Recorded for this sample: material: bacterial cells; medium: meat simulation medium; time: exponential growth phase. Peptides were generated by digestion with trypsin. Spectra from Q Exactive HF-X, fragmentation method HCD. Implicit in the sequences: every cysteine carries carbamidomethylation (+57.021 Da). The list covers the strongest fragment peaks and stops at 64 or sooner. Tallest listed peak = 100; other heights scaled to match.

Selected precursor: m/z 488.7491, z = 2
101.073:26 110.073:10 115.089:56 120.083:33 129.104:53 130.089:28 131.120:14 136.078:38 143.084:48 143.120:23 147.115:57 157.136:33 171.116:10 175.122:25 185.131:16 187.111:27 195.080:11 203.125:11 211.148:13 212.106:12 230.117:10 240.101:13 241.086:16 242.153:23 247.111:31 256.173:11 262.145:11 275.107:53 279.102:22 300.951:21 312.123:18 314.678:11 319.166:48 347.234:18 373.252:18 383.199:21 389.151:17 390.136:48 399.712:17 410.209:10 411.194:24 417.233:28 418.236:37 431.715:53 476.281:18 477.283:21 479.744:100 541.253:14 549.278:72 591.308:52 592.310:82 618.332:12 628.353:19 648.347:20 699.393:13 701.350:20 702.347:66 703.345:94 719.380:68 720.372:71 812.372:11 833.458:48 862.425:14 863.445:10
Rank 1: QEAVMVGDK
ID confidence: high
Elemental formula: C40H69N11O15S | Calculated monoisotopic mass: 975.4695 Da | Backbone bonds with an ion: 7 of 8 | Organism: Brochothrix thermosphacta
What each peak is: 101.073: a1 | 129.104: y1-H2O | 130.089: y1-NH3 | 147.115: y1 | 230.117: a2 | 240.101: b2-H2O | 241.086: b2-NH3 | 262.145: y2 | 312.123: b3-NH3 | 319.166: y3 | 410.209: b4-H2O | 411.194: b4-NH3 | 418.236: y4 | 479.744: parent-H2O 2+ | 541.253: b5-H2O | 549.278: y5 | 648.347: y6 | 719.380: y7 | 812.372: b8-H2O